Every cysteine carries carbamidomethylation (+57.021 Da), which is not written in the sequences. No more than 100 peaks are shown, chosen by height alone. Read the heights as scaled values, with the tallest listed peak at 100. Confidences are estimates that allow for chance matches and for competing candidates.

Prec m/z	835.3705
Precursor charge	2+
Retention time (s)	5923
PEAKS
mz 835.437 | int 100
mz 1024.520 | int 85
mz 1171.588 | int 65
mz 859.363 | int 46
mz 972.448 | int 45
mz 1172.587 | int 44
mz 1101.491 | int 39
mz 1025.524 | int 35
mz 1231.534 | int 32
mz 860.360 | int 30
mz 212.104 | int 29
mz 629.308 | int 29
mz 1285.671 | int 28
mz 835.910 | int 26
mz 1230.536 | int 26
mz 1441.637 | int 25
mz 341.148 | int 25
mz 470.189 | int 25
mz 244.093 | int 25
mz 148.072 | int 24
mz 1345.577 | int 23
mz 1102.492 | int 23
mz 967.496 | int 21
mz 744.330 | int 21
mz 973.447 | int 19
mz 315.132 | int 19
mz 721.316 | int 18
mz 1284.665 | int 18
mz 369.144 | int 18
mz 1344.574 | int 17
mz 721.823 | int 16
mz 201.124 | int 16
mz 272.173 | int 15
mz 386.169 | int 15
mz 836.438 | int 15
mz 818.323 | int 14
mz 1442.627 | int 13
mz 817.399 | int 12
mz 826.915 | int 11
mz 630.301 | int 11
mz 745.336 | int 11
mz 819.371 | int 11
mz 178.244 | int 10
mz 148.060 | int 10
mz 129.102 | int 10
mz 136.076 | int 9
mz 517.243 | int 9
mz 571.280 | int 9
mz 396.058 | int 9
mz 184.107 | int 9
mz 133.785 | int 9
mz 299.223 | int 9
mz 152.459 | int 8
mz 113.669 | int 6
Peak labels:
- y5, 629.308
- y6 +D, 744.330
- y7 +D, 859.363
- y8 +I, 972.448
- y9 +E, 1101.491
- y10 +E, 1230.536
- y11 +N, 1344.574
- y12 +P, 1441.637
- y12²⁺, 721.316
- a2, 201.124
- internal-EPN, 341.148
- internal-EPNE, 470.189
- immonium Y, 136.076
- y12²⁺ M+1, 721.823
- y6 M+1, 745.336
- y7 M+1, 860.360
- y8 M+1, 973.447
- y9 M+1, 1102.492
- y10 M+1, 1231.534
- y11 M+1, 1345.577
First choice: VEPNEEIDDYSGFR
Match confidence: 0.99
PTMs: none
Molecular formula: C72H104N18O28
Calculated monoisotopic mass: 1668.7267 Da
Precursor error: -0.2 ppm
Bond coverage: 8 of 13
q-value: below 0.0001
From protein: Serpentine Receptor, class R (srr-4, H2KYR4)

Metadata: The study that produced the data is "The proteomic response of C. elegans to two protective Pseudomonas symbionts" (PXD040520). Species of origin: Caenorhabditis elegans. The study asks how two protective Pseudomonas isolates from the natural C. elegans microbiota change the host proteome. Wild-type worms were raised on peptone-free medium plates with lawns of P. lurida MYb11, P. fluorescens MYb115 or the control E. coli OP50, and were harvested as young adults, with four biological replicates per diet. Conditions of this sample: material: whole body; genotype: wild type; treatment: Escherichia coli OP50 (control); time: 12 h post L4 (young adult); medium: peptone-free medium plates. The proteins were cleaved with trypsin. Setup: Orbitrap Fusion Lumos, HCD.